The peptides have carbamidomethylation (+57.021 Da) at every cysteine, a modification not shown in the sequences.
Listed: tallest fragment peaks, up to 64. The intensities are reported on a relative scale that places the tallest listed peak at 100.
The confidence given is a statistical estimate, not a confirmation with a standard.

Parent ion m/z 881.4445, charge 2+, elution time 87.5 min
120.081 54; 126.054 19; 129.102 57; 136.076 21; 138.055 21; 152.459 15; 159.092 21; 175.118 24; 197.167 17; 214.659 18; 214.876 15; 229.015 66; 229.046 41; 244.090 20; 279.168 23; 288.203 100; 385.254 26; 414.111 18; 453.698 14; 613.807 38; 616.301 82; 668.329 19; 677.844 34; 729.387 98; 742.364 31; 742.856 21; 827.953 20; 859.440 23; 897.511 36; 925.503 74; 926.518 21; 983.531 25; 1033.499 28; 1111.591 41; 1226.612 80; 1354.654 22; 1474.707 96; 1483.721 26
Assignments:
* 279.168 = y2 +FL
* 1033.499 = y8
* 616.301 = b5
* 729.387 = b6 +I
* 925.503 = b8 +PV
* 1111.591 = b9 +W
* 1226.612 = b10 +D
* 613.807 = b10++
* 1354.654 = b11 +Q
* 677.844 = b11++
* 1483.721 = b12 +E
* 742.364 = b12++
* 897.511 = a8
* 244.090 = int(DQ)
* 120.081 = F immonium
* 159.092 = W immonium
Putative IDs:
1) KRTDDIPVWDQEFL (0.99)
Mods: none | Chemical formula: C80H120N20O25 | Error: +0.6 ppm | Matched intensity: 50% | Backbone bonds with an ion: 7 of 13 | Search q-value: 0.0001 | Protein match: S-phase kinase-associated protein 1 (SKP1, P63208) | Organism: Homo sapiens | Observed mass: 1760.874 Da | Order not shown by the fragments: K1-D5, P7-V8, F13-L14

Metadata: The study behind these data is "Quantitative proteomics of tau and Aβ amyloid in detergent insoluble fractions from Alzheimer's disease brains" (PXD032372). Sample species: Homo sapiens. The sample: material: frontal cortex; clinical group: Alzheimer's disease. The proteins were cleaved with Lys-N. The mass spectrometer used was Orbitrap Eclipse, with HCD as the fragmentation method.